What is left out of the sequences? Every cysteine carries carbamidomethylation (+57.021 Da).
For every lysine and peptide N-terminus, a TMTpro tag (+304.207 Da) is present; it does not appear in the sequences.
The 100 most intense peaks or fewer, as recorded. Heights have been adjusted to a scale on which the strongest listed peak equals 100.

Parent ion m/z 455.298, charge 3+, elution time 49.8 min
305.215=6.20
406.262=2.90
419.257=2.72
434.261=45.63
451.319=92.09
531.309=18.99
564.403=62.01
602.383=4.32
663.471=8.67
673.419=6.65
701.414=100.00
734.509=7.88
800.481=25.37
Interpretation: EPVAVLK, probability 0.99
Modified residues: only the fixed ones | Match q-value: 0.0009 | Protein match: Beta-hexosaminidase subunit beta (HEXB, P07686) | Residues: 155-161 | Neutral mass: 1362.872 Da | Order not shown by the fragments: none
Annotated peaks:
mz,ion
701.41,b4
451.32,y1
564.40,y2
434.26,b1
800.48,b5
531.31,b2
663.47,y3
734.51,y4
673.42,a4
305.22,whole tag
602.38,a3
406.26,a1

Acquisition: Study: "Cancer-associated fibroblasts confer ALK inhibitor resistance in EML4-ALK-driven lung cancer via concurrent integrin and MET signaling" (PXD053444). Species sampled: Homo sapiens. Sample details: run type: fraction series; extract: whole proteome (no phospho-enrichment); tmt channels: vehicle (DMSO) or ALK inhibitor (AL1), monoculture or coculture with fibroblasts, 4 replicates each; fraction: 16. Enzymatic digestion was performed using trypsin. Tandem mass spectra were obtained on Q Exactive.